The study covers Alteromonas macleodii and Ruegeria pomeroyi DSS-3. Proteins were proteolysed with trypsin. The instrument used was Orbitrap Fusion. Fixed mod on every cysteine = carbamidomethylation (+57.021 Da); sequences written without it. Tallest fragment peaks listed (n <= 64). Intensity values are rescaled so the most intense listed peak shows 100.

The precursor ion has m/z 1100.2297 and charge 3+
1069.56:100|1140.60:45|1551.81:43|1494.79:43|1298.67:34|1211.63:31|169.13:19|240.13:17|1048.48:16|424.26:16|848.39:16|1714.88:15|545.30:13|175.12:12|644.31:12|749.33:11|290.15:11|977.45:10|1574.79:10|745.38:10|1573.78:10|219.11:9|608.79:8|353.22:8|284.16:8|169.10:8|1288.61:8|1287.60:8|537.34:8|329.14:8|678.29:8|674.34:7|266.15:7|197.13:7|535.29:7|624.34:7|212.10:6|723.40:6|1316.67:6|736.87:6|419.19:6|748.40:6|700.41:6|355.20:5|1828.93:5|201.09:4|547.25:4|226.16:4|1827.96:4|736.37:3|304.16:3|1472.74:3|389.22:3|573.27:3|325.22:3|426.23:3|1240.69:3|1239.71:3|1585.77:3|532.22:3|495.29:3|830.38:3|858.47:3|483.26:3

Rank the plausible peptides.
AFAEQMAVEAPAALALYGPVSAAPNLAELQER, probability 99%

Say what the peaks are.
m/z 175.12: y1 +R
m/z 304.16: y2 +E
m/z 545.30: y4 +LQ
m/z 674.34: y5 +E
m/z 745.38: y6 +A
m/z 858.47: y7 +L
m/z 1069.56: y9 +PN
m/z 535.29: y9²⁺
m/z 1140.60: y10 +A
m/z 1211.63: y11 +A
m/z 1298.67: y12 +S
m/z 1494.79: y14 +PV
m/z 1551.81: y15 +G
m/z 1714.88: y16 +Y
m/z 1827.96: y17 +L
m/z 219.11: b2 +AF
m/z 290.15: b3 +A
m/z 419.19: b4 +E
m/z 547.25: b5 +Q
m/z 678.29: b6 +M
m/z 749.33: b7 +A
m/z 848.39: b8 +V
m/z 977.45: b9 +E
m/z 1048.48: b10 +A
m/z 1287.60: b13 +PAA
m/z 830.38: b8-H2O
m/z 169.10: internal-AP
m/z 169.13: internal-PV-CO
m/z 197.13: internal-PV
m/z 201.09: internal-AE
m/z 212.10: internal-PN
m/z 240.13: internal-APA
m/z 266.15: internal-PVS-H2O
m/z 284.16: internal-PVS
m/z 329.14: internal-AEQ
m/z 353.22: internal-PAAL
m/z 355.20: internal-PVSA
m/z 424.26: internal-PAALA
m/z 426.23: internal-PVSAA
m/z 537.34: internal-PAALAL
m/z 1288.61: b13+i

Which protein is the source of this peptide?
Peptidase, M16 family (SPO3070, Q5LNY3, Ruegeria pomeroyi), residues 386 to 417.

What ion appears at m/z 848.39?
The ion b8 accounts for m/z 848.39: the first 8 residues (AFAEQMAV), charge 1+.